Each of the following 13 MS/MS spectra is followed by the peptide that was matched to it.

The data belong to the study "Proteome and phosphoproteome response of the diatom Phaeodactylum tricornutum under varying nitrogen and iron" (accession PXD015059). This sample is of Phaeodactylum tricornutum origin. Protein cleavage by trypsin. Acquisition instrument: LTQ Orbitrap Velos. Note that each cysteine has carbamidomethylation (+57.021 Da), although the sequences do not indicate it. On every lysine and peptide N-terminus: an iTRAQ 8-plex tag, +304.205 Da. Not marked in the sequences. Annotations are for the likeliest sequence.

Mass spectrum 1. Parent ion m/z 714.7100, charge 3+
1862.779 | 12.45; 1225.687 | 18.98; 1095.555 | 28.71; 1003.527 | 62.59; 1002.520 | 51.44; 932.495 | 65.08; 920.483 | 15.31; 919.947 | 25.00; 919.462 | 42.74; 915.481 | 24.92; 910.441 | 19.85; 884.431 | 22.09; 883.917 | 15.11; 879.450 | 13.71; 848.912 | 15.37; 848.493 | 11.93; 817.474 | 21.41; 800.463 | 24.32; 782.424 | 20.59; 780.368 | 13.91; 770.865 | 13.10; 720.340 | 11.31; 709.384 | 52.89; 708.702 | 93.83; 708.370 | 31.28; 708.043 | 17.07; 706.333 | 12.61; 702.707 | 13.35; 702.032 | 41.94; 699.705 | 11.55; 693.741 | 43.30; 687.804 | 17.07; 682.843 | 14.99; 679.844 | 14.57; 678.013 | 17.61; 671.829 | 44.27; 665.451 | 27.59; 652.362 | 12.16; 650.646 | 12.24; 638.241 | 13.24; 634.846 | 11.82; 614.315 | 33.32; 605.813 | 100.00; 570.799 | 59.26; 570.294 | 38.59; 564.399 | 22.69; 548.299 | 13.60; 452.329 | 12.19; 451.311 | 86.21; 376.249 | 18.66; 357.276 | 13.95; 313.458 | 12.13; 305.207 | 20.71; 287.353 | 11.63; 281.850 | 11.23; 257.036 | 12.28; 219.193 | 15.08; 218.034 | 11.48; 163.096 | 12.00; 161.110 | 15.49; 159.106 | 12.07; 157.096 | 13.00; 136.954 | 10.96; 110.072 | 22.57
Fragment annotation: 800.46: y8, 915.48: y9, 1002.52: y10, 570.29: y11^2, 605.81: y12^2, 376.25: b1, 817.47: b6, 932.50: b7, 1003.53: b8, 570.80: b9^2, 614.32: b10^2, 671.83: b11^2, 848.91: b15^2, 706.33: b12-H2O^2, 708.70: precursor-H2O^3, 110.07: immonium H
Leading candidate: ALAGEADAHSDSPVAGTIR (confidence 90%)
Bond coverage: 8 of 18

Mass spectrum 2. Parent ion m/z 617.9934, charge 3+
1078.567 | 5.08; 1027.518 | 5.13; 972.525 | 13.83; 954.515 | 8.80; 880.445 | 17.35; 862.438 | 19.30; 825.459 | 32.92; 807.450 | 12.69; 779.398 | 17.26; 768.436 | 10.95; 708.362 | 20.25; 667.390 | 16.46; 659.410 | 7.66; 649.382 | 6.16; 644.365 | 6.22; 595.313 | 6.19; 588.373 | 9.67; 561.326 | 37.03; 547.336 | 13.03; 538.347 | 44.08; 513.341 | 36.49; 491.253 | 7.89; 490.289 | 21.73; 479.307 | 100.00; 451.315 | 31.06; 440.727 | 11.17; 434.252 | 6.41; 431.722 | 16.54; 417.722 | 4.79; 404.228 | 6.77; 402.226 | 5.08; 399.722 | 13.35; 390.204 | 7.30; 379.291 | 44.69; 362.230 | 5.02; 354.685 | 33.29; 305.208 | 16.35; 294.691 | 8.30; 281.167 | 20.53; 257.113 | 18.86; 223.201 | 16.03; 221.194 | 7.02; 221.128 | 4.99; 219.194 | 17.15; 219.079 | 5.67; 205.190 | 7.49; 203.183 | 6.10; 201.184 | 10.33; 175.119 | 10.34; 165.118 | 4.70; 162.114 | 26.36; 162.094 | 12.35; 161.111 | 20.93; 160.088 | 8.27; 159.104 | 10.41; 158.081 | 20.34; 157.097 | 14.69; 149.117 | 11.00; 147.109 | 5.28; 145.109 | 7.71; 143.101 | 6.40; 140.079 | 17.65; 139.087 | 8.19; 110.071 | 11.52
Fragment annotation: 451.32: y1, 538.35: y2, 667.39: y3, 768.44: y4, 825.46: y5, 972.53: y6, 362.23: b1, 490.29: b2, 561.33: b3, 708.36: b4, 779.40: b5, 880.45: b6, 1027.52: b7, 649.38: y3-H2O, 807.45: y5-H2O, 404.23: y5-H2O^2, 954.52: y6-H2O, 644.37: b4-CH4SO, 862.44: b6-H2O
Leading candidate: GQAM(+15.99)ATFGTESK (confidence 99%)
Bond coverage: 11 of 11

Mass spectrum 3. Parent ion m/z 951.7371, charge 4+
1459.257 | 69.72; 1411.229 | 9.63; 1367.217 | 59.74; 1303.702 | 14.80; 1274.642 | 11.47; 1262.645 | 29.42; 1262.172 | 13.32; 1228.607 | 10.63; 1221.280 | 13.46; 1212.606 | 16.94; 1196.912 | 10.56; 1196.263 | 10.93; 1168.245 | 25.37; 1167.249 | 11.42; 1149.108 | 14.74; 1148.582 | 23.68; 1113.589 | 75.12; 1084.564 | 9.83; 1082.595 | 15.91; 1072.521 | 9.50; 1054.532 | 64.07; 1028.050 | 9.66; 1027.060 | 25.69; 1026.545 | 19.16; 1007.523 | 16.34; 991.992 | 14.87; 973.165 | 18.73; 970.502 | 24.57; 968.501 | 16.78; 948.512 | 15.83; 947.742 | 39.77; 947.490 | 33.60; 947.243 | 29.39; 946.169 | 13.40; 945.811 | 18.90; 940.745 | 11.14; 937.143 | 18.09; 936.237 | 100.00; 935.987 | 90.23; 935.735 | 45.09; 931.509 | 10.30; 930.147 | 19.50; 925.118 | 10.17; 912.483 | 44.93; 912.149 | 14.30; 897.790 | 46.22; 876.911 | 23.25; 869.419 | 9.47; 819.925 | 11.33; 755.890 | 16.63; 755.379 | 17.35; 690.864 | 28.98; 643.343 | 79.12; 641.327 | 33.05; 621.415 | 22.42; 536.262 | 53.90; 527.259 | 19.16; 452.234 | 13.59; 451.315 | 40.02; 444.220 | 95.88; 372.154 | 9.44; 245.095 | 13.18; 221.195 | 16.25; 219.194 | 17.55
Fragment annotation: 1113.59: y10, 1228.61: y11, 912.48: y13^2, 1026.55: y15^2, 1212.61: y18^2, 1262.17: y19^2, 1367.22: y21^2, 1054.53: y25^3, 643.34: b3, 444.22: b5^2, 536.26: b7^2, 641.33: b9^2, 690.86: b10^2, 755.38: b11^2, 1072.52: b16^2, 897.79: b18^3, 930.15: b19^3, 1459.26: b20^2, 973.17: b20^3, 869.42: b5-H2O, 1007.52: b7-CH4SO, 527.26: b7-H2O^2, 935.74: precursor-CH4SO^4, 947.24: precursor-H2O^4, 947.49: precursor-NH3^4, 245.10: internal-PM(+15.99), 935.99: precursor-CH4SO^4 isotope, 936.24: precursor-CH4SO^4 2nd isotope, 947.74: precursor-NH3^4 isotope
Leading candidate: NSHPM(+15.99)PSPLVEQDIDYKDPELLSTSNPR (confidence 90%)
Bond coverage: 13 of 27

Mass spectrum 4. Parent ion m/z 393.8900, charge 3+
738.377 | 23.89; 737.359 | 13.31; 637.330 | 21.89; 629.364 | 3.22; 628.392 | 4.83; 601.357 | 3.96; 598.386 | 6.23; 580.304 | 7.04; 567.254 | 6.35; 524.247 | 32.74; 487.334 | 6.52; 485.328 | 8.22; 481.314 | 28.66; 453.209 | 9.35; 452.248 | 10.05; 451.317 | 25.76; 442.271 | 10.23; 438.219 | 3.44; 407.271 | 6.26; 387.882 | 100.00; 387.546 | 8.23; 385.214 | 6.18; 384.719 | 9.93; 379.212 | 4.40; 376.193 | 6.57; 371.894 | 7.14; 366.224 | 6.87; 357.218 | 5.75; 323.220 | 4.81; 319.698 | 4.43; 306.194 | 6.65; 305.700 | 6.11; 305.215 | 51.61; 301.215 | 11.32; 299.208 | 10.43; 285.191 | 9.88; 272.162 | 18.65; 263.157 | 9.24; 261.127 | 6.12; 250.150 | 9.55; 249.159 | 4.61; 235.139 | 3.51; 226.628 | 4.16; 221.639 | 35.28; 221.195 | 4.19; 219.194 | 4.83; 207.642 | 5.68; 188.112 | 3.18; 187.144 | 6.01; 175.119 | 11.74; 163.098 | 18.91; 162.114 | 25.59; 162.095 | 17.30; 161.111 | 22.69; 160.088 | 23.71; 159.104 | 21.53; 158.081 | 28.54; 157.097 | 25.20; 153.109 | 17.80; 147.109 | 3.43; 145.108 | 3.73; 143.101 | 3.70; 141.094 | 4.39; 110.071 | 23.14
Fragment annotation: 175.12: y1, 453.21: y3, 524.25: y4, 637.33: y5, 738.38: y6, 442.27: b1, 221.64: b1^2, 272.16: b2^2, 263.16: b2-H2O^2, 319.70: b3-H2O^2, 387.88: precursor-H2O^3, 110.07: immonium H, 305.22: tag ion
Leading candidate: HTLAYDR (confidence 90%)
Bond coverage: 5 of 6

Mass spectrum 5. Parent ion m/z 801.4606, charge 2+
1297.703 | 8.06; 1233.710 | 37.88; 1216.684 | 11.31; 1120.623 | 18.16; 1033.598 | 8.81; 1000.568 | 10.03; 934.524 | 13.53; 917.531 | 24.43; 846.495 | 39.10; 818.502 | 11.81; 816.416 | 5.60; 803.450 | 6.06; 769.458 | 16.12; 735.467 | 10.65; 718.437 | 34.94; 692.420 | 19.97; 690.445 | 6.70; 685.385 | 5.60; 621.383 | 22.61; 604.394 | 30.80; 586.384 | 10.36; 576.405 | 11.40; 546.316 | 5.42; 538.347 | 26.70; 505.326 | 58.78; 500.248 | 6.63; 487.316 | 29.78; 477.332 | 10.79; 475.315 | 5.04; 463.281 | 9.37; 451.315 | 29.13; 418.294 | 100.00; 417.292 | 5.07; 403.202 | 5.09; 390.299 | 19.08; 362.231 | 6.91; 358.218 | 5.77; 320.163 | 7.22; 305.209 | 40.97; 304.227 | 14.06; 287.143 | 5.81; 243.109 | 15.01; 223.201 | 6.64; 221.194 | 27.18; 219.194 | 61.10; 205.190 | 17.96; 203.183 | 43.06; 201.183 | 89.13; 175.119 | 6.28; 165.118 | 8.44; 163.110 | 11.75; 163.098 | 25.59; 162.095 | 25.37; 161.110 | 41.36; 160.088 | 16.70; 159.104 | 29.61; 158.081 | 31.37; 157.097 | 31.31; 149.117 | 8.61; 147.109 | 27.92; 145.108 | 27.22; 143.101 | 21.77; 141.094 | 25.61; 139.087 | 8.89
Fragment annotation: 451.32: y1, 538.35: y2, 685.39: y3, 418.29: b1, 505.33: b2, 604.39: b3, 718.44: b4, 846.50: b5, 917.53: b6, 621.38: y3-CH4SO, 692.42: y4-CH4SO, 934.52: y6-CH4SO, 1120.62: y8-CH4SO, 487.32: b2-H2O, 586.38: b3-H2O, 1000.57: b7-CH4SO, 390.30: a1, 477.33: a2, 576.41: a3, 690.45: a4, 818.50: a5, 769.46: precursor-CH4SO^2, 305.21: tag ion
Leading candidate: LSVNQAM(+15.99)SK (confidence 99%)
Bond coverage: 8 of 8

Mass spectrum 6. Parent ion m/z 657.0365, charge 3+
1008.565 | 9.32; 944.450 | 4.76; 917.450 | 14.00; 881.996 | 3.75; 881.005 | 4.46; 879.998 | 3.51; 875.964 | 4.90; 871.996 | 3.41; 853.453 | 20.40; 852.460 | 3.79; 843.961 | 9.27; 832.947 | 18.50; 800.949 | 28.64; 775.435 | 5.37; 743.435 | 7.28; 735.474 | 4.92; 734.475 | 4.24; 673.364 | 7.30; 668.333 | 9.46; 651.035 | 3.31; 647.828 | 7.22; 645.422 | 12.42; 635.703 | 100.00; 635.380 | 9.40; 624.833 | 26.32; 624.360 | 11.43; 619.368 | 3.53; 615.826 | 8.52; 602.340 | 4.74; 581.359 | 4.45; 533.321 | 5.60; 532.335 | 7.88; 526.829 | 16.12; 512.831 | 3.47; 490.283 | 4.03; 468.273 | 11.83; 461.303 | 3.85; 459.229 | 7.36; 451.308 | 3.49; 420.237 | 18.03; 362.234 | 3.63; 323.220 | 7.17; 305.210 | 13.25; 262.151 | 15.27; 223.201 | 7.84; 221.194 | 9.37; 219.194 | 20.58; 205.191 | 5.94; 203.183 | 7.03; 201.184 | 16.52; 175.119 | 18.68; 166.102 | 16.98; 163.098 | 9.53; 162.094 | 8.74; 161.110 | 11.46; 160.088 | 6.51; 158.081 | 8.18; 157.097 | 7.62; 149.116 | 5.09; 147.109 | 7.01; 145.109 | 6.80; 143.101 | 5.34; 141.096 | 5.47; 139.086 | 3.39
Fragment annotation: 175.12: y1, 673.36: y7, 917.45: y9, 459.23: y9^2, 775.44: y12^2, 420.24: b1, 533.32: b2, 526.83: b4^2, 853.45: y9-CH4SO, 743.44: y12-CH4SO^2, 602.34: b3-H2O, 635.70: precursor-CH4SO^3, 651.04: precursor-H2O^3, 305.21: tag ion
Leading candidate: DLSKPM(+15.99)GAIGAER (confidence 90%)
Bond coverage: 5 of 12

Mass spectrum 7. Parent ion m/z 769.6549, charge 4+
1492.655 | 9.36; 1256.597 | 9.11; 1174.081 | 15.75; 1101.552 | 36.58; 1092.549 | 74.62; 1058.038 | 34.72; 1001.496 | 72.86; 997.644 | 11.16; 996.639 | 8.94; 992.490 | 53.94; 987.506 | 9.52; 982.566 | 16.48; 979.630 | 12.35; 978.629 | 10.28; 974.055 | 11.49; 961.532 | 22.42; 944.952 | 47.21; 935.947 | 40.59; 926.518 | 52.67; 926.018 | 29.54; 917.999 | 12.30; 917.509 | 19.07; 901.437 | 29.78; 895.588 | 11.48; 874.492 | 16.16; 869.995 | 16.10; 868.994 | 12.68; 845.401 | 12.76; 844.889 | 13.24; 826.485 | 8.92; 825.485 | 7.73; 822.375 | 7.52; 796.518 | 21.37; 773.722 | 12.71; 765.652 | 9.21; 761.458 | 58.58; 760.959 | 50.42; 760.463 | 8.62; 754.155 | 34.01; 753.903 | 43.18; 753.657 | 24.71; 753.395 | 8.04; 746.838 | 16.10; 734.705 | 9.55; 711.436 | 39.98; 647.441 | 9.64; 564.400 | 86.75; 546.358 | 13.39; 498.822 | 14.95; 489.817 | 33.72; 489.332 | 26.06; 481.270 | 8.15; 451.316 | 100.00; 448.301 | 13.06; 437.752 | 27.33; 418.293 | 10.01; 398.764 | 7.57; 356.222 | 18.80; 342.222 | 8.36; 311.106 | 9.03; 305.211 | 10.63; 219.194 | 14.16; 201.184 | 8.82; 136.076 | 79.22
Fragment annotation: 451.32: y1, 564.40: y2, 711.44: y3, 356.22: y3^2, 874.49: y4, 437.75: y4^2, 961.53: y5, 481.27: y5^2, 822.38: b5, 1492.66: b10, 746.84: b10^2, 844.89: b12^2, 901.44: b13^2, 944.95: b14^2, 1001.50: b15^2, 1058.04: b16^2, 1101.55: b17^2, 1256.60: b19^2, 647.44: y3-CH4SO, 926.02: y13-NH3^2, 935.95: b14-H2O^2, 992.49: b15-H2O^2, 1092.55: b17-H2O^2, 1174.08: b18-H2O^2, 753.66: precursor-CH4SO^4, 311.11: internal-YM(+15.99), 136.08: immonium Y, 305.21: tag ion, 753.90: precursor-CH4SO^4 isotope, 754.16: precursor-CH4SO^4 2nd isotope, 926.52: y13-NH3^2 isotope
Leading candidate: EGSEDWEAFHPVLSLLSYM(+15.99)LK (confidence 99%)
Bond coverage: 11 of 20

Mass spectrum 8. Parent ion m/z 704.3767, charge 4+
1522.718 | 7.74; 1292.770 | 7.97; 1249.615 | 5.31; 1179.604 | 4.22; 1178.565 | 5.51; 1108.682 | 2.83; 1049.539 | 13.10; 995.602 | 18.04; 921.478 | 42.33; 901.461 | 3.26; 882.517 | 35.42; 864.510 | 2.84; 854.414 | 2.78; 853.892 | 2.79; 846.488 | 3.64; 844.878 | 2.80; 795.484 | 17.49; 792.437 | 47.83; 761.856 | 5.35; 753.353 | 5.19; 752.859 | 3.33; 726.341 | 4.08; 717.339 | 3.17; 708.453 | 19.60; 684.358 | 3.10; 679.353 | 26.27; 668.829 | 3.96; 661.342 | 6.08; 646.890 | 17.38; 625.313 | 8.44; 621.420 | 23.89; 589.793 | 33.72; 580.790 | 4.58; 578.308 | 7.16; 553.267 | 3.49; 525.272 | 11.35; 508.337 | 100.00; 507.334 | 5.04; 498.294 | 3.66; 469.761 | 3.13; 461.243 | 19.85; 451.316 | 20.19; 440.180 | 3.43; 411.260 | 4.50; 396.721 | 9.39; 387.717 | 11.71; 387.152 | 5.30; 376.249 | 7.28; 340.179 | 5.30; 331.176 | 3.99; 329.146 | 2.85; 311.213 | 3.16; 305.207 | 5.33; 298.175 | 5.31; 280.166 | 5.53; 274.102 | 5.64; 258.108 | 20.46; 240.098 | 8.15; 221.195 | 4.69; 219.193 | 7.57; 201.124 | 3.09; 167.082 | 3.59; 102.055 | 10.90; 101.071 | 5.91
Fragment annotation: 451.32: y1, 508.34: y2, 621.42: y3, 311.21: y3^2, 708.45: y4, 795.48: y5, 882.52: y6, 995.60: y7, 1108.68: y8, 1292.77: y10, 646.89: y10^2, 376.25: b1, 578.31: b3, 679.35: b4, 792.44: b5, 921.48: b6, 1049.54: b7, 1249.62: b9, 1522.72: b12, 864.51: y6-H2O, 661.34: b4-H2O, 201.12: internal-SI, 240.10: internal-EQ-H2O, 258.11: internal-EQ, 274.10: internal-ASD, 280.17: internal-PSI-H2O, 298.18: internal-PSI, 329.15: internal-QEA, 387.15: internal-EQE, 411.26: internal-PSIL, 101.07: immonium Q, 102.06: immonium E
Leading candidate: ASDTLEQEASDAPSILSSSLGK (confidence 99%)
Bond coverage: 16 of 21

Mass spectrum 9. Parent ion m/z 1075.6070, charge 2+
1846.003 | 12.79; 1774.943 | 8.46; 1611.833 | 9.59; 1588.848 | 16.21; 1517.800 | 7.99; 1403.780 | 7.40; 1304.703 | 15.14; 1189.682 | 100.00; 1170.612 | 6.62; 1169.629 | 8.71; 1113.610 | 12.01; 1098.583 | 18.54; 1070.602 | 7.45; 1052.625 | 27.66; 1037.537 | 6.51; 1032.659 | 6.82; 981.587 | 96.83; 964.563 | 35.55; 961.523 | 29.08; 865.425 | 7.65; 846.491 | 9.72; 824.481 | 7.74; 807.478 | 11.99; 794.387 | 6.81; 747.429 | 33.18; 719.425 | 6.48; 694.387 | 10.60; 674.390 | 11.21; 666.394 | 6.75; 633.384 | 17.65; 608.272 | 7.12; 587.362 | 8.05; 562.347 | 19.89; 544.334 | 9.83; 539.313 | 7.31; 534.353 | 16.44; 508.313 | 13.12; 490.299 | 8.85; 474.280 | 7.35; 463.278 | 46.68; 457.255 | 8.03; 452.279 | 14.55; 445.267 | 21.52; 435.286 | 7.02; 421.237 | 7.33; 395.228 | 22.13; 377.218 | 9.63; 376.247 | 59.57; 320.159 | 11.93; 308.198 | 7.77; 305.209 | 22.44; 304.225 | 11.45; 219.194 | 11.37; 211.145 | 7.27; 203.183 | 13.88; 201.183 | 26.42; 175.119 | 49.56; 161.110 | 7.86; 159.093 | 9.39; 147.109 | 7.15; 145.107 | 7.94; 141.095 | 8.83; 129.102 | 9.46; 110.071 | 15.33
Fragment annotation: 175.12: y1, 474.28: y3, 587.36: y4, 674.39: y5, 981.59: y8, 1052.63: y9, 1189.68: y10, 1304.70: y11, 1403.78: y12, 1517.80: y13, 1588.85: y14, 1774.94: y16, 376.25: b1, 463.28: b2, 562.35: b3, 633.38: b4, 747.43: b5, 846.49: b6, 961.52: b7, 1098.58: b8, 1169.63: b9, 457.26: y3-NH3, 964.56: y8-NH3, 445.27: b2-H2O, 544.33: b3-H2O, 1846.00: b15-NH3, 435.29: a2, 534.35: a3, 211.15: internal-PL, 308.20: internal-PPL, 395.23: internal-PPLS, 508.31: internal-PPLSI, 694.39: internal-PPLSIW, 110.07: immonium H, 159.09: immonium W, 305.21: tag ion
Leading candidate: ASVANVDHAPPLSIWLR (confidence 99%)
Bond coverage: 13 of 16

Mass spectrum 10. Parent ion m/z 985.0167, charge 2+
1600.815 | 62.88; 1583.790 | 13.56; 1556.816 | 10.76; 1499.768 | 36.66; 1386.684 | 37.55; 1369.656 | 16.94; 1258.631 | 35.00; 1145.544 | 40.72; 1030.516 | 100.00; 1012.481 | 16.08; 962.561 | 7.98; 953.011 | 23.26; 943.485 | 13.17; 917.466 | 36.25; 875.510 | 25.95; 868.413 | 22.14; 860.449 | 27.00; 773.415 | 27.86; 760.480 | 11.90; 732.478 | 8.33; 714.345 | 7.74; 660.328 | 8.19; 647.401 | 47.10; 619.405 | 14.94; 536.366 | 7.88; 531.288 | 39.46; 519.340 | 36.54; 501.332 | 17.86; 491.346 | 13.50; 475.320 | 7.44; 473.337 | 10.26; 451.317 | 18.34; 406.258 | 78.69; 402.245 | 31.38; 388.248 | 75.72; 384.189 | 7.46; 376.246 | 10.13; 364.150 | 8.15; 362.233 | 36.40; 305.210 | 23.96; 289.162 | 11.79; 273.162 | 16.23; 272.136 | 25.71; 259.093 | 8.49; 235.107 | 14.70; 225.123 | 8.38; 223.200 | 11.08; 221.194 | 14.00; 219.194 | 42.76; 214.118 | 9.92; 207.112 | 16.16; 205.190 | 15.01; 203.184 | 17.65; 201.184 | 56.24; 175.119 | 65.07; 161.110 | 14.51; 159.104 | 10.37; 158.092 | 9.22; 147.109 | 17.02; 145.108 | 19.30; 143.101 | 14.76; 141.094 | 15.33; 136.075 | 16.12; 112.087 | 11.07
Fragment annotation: 175.12: y1, 289.16: y2, 402.25: y3, 531.29: y4, 660.33: y5, 773.42: y6, 860.45: y7, 406.26: b1, 519.34: b2, 647.40: b3, 760.48: b4, 875.51: b5, 158.09: y1-NH3, 272.14: y2-NH3, 943.49: y8-CH4SO, 1030.52: y9-CH4SO, 1145.54: y10-CH4SO, 1258.63: y11-CH4SO, 1386.68: y12-CH4SO, 1499.77: y13-CH4SO, 501.33: b2-H2O, 491.35: a2, 619.41: a3, 953.01: precursor-CH4SO^2, 112.09: immonium R-NH3, 305.21: tag ion
Leading candidate: TIQLDSM(+15.99)SLEELNR (confidence 99%)
Bond coverage: 12 of 13

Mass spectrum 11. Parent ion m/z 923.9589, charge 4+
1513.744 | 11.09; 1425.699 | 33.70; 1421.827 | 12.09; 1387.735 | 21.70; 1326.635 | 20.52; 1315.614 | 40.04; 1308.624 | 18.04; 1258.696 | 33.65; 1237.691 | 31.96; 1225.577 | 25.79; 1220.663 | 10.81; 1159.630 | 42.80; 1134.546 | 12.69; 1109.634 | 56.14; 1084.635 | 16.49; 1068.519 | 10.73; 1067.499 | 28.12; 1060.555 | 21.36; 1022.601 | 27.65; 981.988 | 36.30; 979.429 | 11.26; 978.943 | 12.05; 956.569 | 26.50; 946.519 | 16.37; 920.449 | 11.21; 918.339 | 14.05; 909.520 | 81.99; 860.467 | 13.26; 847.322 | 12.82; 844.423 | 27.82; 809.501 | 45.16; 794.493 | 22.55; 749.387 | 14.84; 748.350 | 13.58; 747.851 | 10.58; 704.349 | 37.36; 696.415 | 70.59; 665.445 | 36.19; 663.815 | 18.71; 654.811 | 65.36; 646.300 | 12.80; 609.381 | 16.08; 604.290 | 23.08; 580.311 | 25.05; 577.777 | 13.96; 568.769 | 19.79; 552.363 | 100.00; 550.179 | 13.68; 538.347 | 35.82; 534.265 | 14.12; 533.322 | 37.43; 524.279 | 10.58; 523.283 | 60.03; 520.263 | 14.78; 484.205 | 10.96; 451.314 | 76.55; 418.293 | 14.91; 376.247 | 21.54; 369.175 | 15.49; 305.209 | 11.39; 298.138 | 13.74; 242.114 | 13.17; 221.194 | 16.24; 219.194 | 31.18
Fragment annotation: 451.31: y1, 552.36: y2, 665.45: y3, 794.49: y4, 909.52: y5, 1022.60: y6, 1109.63: y7, 1237.69: y8, 1421.83: y10, 1134.55: y18^2, 376.25: b1, 523.28: b2, 749.39: b4, 920.45: b6, 1067.50: b7, 1225.58: b9, 1326.64: b10, 1425.70: b11, 1220.66: y8-NH3, 1308.62: b10-H2O, 298.14: internal-PAE, 369.18: internal-PAEA
Leading candidate: AM(+15.99)PENGFSATVSM(+15.99)AEDPAEALQSLDELTK (confidence 99%)
Bond coverage: 17 of 28

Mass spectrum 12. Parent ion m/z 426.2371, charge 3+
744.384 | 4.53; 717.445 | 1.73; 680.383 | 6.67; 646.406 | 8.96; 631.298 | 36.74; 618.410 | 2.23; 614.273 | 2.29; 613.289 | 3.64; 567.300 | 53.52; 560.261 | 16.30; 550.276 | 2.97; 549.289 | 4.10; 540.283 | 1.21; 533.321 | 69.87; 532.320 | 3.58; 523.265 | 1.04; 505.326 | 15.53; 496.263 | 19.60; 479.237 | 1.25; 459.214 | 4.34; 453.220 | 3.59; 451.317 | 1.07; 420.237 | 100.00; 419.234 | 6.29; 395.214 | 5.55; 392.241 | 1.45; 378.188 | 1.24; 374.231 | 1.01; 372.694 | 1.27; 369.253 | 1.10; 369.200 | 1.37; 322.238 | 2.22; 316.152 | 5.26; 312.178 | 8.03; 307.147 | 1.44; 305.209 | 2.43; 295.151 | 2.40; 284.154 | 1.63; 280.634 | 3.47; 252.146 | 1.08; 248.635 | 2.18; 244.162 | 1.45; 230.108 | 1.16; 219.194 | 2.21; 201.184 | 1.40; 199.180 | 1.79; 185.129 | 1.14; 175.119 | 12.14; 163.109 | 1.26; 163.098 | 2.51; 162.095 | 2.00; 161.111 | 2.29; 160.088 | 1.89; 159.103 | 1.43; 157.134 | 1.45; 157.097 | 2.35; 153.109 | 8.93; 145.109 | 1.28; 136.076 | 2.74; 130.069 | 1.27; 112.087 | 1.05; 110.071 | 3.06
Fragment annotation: 175.12: y1, 312.18: y2, 459.21: y3, 230.11: y3^2, 560.26: y4, 280.63: y4^2, 631.30: y5, 316.15: y5^2, 744.38: y6, 372.69: y6^2, 420.24: b1, 533.32: b2, 646.41: b3, 717.45: b4, 295.15: y2-NH3, 395.21: y3-CH4SO, 496.26: y4-CH4SO, 248.64: y4-CH4SO^2, 567.30: y5-CH4SO, 613.29: y5-H2O, 614.27: y5-NH3, 284.15: y5-CH4SO^2, 307.15: y5-H2O^2, 680.38: y6-CH4SO, 392.24: a1, 505.33: a2, 618.41: a3, 157.13: internal-IA-CO, 185.13: internal-IA, 110.07: immonium H, 112.09: immonium R-NH3
Leading candidate: DLIATM(+15.99)HR (confidence 99%)
Bond coverage: 7 of 7

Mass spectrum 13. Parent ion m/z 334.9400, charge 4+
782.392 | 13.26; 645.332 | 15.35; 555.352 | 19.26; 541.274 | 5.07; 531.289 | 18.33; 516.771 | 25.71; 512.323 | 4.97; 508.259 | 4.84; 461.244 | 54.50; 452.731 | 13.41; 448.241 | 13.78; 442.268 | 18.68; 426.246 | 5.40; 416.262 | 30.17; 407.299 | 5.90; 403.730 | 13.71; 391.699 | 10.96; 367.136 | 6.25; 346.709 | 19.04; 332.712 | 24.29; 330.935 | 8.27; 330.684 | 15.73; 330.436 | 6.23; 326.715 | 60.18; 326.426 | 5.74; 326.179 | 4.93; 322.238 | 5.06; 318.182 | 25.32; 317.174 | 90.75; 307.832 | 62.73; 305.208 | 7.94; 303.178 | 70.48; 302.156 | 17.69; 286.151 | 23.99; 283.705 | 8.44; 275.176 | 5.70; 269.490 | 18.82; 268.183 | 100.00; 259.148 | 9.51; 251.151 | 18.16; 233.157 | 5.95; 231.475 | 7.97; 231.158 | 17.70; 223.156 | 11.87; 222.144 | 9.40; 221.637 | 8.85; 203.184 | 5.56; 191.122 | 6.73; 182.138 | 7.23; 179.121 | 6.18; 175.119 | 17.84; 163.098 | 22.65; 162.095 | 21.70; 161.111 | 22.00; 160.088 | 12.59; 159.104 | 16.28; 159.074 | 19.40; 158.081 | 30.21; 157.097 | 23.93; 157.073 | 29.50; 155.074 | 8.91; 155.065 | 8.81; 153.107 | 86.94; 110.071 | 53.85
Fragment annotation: 175.12: y1, 303.18: y2, 416.26: y3, 531.29: y4, 645.33: y5, 782.39: y6, 391.70: y6^2, 448.24: y7^2, 442.27: b1, 221.64: b1^2, 555.35: b2, 346.71: b3^2, 231.48: b3^3, 403.73: b4^2, 269.49: b4^3, 461.24: b5^2, 307.83: b5^3, 286.15: y2-NH3, 452.73: b5-NH3^2, 330.44: precursor-H2O^4, 330.68: precursor-NH3^4, 367.14: internal-HND, 110.07: immonium H, 330.94: precursor-NH3^4 isotope
Leading candidate: HLHNDLQR (confidence 99%)
Bond coverage: 7 of 7